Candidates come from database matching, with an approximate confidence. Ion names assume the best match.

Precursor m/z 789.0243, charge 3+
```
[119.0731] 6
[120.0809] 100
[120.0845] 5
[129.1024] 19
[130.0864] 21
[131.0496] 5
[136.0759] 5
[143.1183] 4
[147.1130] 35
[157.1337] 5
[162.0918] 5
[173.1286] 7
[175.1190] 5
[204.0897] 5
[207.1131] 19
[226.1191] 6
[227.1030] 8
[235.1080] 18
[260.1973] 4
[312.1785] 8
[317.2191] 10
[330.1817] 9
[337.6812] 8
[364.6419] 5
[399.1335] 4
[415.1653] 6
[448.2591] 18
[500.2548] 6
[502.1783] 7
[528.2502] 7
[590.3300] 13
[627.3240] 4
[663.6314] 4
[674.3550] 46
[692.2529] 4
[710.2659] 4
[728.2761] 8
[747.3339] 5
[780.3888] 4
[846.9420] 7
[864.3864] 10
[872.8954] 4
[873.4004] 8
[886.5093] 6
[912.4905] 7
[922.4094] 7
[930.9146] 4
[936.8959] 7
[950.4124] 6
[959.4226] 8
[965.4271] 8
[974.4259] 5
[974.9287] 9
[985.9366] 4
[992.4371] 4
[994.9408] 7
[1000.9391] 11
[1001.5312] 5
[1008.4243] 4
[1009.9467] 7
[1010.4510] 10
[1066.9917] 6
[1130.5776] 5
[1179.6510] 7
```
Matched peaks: 120.0809 = immonium F | 129.1024 = y1-H2O | 130.0864 = y1-NH3 | 136.0759 = immonium Y | 147.1130 = y1 | 207.1131 = a2 | 227.1030 = internal-PE | 235.1080 = b2 | 260.1973 = y2 | 317.2191 = y3 | 330.1817 = b3-H2O | 337.6812 = y6²⁺ | 415.1653 = internal-PEMG | 448.2591 = y4 | 528.2502 = internal-PEMGI | 674.3550 = y6 | 886.5093 = y8 | 950.4124 = b16-H2O²⁺ | 1001.5312 = y9 | 1130.5776 = y10
Putative peptide: FSIASDYRLEEDVLPEMGIK with an iron(III) ion in place of three protons (+52.911 Da); the site is not settled
Reliability: 40%
Measured neutral mass: 2364.051 Da

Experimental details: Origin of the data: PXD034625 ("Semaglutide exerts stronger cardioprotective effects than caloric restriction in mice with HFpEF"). The origin of the sample is Mus musculus. Recorded for this sample: material: blood plasma. The digest was prepared with trypsin. Fragmentation mode: HCD.